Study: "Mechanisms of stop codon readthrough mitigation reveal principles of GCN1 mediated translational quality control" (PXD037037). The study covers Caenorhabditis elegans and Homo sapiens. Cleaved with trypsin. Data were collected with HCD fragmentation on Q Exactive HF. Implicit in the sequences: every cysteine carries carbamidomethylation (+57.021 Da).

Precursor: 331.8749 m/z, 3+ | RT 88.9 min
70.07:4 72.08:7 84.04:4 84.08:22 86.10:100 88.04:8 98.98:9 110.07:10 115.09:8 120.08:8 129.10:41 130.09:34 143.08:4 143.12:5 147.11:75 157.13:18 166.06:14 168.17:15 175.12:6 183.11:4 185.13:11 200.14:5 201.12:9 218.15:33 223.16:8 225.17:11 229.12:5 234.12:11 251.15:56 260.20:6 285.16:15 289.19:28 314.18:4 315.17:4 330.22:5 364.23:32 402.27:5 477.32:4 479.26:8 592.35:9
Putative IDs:
#1 IHILDLAAK (confident)
PTMs: none
Formula: C46H80N12O12
Calculated monoisotopic mass: 992.6019 Da
Error: +1.0 ppm
Matched intensity: 80%
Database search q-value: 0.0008
Protein match: ATP-citrate synthase (acly-2, P90731)
Residues: 213-221
Species: Caenorhabditis elegans
Order taken from the database: I1-H2
Assignments:
70.07 4 none
72.08 7 none
84.04 4 none
84.08 22 K-NH3 immonium
86.10 100 L/I immonium
88.04 8 D immonium
98.98 9 none
110.07 10 H immonium
115.09 8 int. AA-CO
120.08 8 none
129.10 41 y1-H2O
130.09 34 y1-NH3
143.08 4 int. AA
143.12 5 none
147.11 75 y1
157.13 18 int. LA-CO
166.06 14 none
168.17 15 none
175.12 6 none
183.11 4 none
185.13 11 int. LA
200.14 5 y2-H2O
201.12 9 y2-NH3
218.15 33 y2
223.16 8 a2
225.17 11 none
229.12 5 int. LD
234.12 11 none
251.15 56 b2
260.20 6 none
285.16 15 none
289.19 28 y3
314.18 4 none
315.17 4 none
330.22 5 none
364.23 32 b3
402.27 5 y4
477.32 4 b4
479.26 8 int. HILD
592.35 9 b5